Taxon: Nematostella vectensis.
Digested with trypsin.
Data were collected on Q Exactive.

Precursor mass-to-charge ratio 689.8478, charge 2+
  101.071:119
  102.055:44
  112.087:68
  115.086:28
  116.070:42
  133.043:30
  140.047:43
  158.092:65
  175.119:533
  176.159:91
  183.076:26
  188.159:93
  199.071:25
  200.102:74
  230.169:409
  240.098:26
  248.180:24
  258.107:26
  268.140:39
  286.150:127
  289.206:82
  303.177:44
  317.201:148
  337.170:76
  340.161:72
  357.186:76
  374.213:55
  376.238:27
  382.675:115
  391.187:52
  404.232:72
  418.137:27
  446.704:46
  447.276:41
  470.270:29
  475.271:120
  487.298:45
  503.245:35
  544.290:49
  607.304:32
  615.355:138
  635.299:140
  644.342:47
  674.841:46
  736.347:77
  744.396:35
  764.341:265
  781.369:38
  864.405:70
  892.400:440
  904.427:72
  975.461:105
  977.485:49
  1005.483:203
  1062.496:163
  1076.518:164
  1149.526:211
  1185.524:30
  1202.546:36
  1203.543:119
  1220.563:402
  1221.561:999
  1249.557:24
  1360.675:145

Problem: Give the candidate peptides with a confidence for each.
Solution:
#1 (tmt)-SSAC(cam)EQLAQR [99%]

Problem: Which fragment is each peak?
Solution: 101.071 -> imm Q, 102.055 -> imm E, 112.087 -> imm R-17, 133.043 -> imm C(cam), 158.092 -> y(1)-17, 175.119 -> y(1), 200.102 -> int. AQ, 230.169 -> whole tag, 240.098 -> int. EQ-18, 258.107 -> int. EQ, 286.150 -> y(2)-17, 289.206 -> a(1), 303.177 -> y(2), 317.201 -> b(1), 357.186 -> y(3)-17, 374.213 -> y(3), 376.238 -> a(2), 404.232 -> b(2), 418.137 -> int. C(cam)EQ, 447.276 -> a(3), 470.270 -> y(4)-17, 475.271 -> b(3), 487.298 -> y(4), 607.304 -> a(4), 615.355 -> y(5), 635.299 -> b(4), 736.347 -> a(5), 744.396 -> y(6), 764.341 -> b(5), 864.405 -> a(6), 892.400 -> b(6), 904.427 -> y(7), 975.461 -> y(8), 977.485 -> a(7), 1005.483 -> b(7), 1062.496 -> y(9), 1076.518 -> b(8)

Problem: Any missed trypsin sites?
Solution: No missed cleavages.

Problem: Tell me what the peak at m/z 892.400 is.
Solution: The annotation at m/z 892.400 is b(6), which stands for the first 6 residues (SSACEQ), charge 1+.